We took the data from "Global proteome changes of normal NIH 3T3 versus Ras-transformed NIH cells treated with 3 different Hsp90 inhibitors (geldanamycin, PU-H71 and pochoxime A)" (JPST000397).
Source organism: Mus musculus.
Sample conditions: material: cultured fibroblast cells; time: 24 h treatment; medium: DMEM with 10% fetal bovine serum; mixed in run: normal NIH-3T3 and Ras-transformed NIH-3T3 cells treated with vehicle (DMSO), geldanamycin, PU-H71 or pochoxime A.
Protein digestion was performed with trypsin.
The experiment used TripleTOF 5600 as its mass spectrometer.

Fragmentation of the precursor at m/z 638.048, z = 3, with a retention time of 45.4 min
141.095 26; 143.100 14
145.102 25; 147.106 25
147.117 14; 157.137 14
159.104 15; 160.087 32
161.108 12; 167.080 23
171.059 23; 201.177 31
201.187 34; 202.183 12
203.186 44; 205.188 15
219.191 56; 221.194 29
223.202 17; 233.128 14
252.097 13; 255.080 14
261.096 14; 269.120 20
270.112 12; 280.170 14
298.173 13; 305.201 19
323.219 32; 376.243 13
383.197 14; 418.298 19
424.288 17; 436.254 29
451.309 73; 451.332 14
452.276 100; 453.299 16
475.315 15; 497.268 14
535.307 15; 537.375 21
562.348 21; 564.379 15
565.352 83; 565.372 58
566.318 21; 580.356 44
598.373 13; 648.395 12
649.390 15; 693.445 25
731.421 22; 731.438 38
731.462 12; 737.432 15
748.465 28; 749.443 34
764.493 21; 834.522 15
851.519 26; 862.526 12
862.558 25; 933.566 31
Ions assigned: 298.173 int. LPS | 424.288 a1 | 451.309 y1 | 452.276 b1 | 497.268 int. PSLAQ | 537.375 a2 | 562.348 y2-H2O | 565.372 b2 | 580.356 y2 | 693.445 y3 | 731.438 b4-H2O | 749.443 b4 | 764.493 y4 | 851.519 y5 | 862.526 b5 | 933.566 b6
Match: [+304.2054]-FLPSLAQSALEK[+304.2054] - 0.99
Modified residues: an iTRAQ 8-plex tag on the N-terminus and an iTRAQ 8-plex tag on K12; Molecular formula: C74[13C]14H146N20[15N]2O24; Theoretical neutral mass: 1911.1291 Da; Bonds covered: 10 of 11; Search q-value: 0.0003; Protein's organism: Mus musculus; Observed mass: 1911.122 Da